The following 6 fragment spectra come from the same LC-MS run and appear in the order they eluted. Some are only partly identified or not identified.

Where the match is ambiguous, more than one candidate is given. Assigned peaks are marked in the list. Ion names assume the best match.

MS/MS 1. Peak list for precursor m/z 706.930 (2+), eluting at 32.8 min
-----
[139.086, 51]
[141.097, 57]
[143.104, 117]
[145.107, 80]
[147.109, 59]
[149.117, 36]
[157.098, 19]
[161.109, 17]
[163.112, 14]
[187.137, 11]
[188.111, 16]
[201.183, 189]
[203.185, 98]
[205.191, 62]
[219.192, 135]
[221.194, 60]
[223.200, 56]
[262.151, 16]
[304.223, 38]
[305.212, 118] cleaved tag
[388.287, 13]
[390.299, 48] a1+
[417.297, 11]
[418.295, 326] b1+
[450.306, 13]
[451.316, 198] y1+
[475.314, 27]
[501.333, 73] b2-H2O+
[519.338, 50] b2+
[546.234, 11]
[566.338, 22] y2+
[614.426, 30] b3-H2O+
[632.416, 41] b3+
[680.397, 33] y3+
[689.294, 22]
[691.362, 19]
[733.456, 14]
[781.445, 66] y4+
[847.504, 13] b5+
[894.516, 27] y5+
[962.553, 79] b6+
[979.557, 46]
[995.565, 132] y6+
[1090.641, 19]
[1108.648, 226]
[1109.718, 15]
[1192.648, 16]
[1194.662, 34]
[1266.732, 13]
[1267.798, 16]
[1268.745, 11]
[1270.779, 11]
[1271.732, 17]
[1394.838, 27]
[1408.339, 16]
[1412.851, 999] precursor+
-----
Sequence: [iTRAQ8plex]-ITITNDK[iTRAQ8plex]
Certainty: 0.65
Also possible: [iTRAQ8plex]-ITLTNDK[iTRAQ8plex] - 0.35
I/L variants: identical fragment masses.

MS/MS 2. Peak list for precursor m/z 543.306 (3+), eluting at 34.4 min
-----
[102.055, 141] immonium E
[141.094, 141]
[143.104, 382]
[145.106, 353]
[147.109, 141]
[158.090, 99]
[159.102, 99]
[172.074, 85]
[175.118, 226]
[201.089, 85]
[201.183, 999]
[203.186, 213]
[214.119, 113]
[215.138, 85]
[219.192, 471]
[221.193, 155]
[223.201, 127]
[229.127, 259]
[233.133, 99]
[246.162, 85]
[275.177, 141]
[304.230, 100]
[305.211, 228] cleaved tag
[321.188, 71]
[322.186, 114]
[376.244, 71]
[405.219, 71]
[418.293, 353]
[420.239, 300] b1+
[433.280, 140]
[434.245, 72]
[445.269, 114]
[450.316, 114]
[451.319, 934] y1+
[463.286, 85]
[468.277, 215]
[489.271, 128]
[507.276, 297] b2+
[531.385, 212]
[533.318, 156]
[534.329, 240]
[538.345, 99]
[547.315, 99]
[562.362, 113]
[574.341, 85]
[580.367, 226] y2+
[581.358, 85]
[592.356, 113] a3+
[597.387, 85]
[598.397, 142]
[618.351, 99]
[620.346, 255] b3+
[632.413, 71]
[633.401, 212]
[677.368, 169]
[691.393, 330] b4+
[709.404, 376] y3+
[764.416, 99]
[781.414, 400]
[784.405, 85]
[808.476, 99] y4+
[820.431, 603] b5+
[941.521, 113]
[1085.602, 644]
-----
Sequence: [iTRAQ8plex]-DSLAEVEEK[iTRAQ8plex]
Certainty: 0.99
Bonds covered: 8 of 8

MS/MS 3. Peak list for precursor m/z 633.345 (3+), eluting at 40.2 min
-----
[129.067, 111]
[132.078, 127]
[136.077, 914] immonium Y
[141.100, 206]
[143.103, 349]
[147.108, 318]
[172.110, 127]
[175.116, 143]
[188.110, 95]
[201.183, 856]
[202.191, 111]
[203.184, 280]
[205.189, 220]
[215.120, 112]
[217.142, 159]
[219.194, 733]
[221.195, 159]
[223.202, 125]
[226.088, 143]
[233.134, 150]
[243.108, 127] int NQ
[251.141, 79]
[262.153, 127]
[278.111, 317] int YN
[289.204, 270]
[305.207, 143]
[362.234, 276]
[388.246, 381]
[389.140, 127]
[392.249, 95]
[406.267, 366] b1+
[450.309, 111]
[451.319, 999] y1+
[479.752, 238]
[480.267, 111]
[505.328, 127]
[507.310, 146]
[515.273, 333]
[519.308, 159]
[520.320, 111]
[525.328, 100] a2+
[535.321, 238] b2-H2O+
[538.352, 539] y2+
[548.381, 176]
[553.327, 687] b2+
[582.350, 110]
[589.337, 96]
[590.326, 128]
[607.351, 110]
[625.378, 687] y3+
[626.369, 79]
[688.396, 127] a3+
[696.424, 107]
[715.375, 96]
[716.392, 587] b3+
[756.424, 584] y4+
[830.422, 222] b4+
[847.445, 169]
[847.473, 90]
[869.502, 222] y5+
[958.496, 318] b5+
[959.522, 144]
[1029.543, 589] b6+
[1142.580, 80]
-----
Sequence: [iTRAQ8plex]-TFYNQAIMSSK[iTRAQ8plex]
Certainty: 0.99
Bonds covered: 10 of 10

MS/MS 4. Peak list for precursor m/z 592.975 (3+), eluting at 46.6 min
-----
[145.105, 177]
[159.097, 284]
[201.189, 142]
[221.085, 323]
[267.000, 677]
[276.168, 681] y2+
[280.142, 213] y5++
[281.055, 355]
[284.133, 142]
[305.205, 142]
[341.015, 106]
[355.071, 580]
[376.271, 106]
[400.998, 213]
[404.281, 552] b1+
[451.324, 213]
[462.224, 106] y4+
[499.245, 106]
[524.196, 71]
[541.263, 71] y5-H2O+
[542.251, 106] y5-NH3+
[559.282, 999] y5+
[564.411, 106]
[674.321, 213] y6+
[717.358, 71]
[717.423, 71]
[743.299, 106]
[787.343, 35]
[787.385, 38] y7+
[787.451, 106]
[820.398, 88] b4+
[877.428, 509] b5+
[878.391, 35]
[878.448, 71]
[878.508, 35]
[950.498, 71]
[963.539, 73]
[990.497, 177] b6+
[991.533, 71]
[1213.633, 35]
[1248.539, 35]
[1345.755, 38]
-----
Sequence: [iTRAQ8plex]-VWDDGIIDPADTR
Certainty: 0.99
Bonds covered: 8 of 12

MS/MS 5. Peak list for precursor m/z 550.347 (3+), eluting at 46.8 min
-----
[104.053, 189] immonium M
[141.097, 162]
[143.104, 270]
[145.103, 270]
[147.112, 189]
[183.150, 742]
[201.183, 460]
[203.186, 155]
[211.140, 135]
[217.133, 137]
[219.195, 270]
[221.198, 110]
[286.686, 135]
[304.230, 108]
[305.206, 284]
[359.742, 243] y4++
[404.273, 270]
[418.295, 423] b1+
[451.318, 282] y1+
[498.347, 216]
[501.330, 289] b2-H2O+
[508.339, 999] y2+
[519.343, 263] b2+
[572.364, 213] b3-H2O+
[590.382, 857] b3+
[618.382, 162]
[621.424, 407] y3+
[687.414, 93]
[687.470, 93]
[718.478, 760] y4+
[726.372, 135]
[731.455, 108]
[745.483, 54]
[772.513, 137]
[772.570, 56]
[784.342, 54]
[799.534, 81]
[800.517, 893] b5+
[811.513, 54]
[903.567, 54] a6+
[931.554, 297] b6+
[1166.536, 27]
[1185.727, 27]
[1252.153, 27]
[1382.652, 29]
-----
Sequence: [iTRAQ8plex]-ITAPLMPLGK[iTRAQ8plex]
Certainty: 0.99
Bonds covered: 8 of 9

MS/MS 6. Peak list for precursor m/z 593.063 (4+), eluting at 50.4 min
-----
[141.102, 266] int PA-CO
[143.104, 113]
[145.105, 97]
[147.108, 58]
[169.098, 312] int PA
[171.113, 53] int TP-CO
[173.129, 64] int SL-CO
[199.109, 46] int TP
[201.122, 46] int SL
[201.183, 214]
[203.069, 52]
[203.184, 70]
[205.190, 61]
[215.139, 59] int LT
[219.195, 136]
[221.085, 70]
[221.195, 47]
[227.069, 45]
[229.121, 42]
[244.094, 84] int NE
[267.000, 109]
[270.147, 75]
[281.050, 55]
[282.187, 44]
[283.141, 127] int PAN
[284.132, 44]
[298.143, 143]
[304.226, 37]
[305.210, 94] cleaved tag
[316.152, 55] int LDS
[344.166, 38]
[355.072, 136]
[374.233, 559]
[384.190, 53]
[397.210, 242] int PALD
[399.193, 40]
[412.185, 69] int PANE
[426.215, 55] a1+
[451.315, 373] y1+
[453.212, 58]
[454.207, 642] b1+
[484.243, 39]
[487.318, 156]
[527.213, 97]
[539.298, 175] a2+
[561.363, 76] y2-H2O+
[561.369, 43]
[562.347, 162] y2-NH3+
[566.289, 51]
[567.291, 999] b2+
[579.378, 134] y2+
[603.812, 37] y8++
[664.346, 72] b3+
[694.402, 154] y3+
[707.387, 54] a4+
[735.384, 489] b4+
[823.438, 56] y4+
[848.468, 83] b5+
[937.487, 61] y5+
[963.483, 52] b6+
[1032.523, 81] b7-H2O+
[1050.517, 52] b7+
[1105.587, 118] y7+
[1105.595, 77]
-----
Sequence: [iTRAQ8plex]-C[Methylthio]IPALDSLTPANEDQK[iTRAQ8plex]
Certainty: 0.99
Bonds covered: 14 of 15

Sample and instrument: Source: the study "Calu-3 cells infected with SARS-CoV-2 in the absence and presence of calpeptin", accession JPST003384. The sample comes from Homo sapiens. Sample conditions: strain: Calu-3; material: cells. Proteolysis: trypsin. The experiment used TripleTOF 5600 as its mass spectrometer.